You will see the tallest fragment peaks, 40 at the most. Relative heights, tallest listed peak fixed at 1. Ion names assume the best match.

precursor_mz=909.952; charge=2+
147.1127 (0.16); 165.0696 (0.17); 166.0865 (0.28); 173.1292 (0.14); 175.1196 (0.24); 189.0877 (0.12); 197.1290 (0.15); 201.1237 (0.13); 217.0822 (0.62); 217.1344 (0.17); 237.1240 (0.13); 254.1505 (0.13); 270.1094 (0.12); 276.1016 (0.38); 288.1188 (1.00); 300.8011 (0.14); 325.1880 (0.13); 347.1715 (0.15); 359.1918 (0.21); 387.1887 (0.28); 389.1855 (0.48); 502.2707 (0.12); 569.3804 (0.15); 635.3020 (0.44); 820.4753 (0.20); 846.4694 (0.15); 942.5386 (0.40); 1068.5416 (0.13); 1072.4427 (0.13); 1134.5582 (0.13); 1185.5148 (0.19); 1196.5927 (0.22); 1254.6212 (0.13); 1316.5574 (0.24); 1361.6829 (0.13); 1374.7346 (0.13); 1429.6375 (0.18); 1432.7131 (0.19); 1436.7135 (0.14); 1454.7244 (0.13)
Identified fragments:
b3 288.1188
b2 217.0822
y1 166.0865
b4 387.1887
a4 359.1918
y13 1432.7131
y3-18 347.1715
b14-18 1436.7135
b14 1454.7244
b10 1068.5416
b12 1254.6212
y10 1134.5582
y2 237.1240
y12 1361.6829
a2 189.0877
b3-18 270.1094
Best match: SEAVAQVFVHGESLQAF - very strong, 99%
Mods: none; Matched intensity: 44%; Source protein: Long-chain-fatty-acid--CoA ligase 1 (Acsl1, P18163); Species: Rattus norvegicus; Termini: one end was not made by the enzyme; Order not shown by the fragments: S1-E2, Q6-V7, F8-H10, G11-E12, S13-L14

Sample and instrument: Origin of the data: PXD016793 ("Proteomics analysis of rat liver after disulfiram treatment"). Sampled organism(s): Rattus norvegicus. Experimental condition: strain: Sprague-Dawley; material: liver; treatment: none (standard diet alone); dose: 0 mg/kg body weight; medium: standard diet; time: 12 weeks. Cleavage enzyme: trypsin. Mass spectrometer Q Exactive, fragmentation HCD.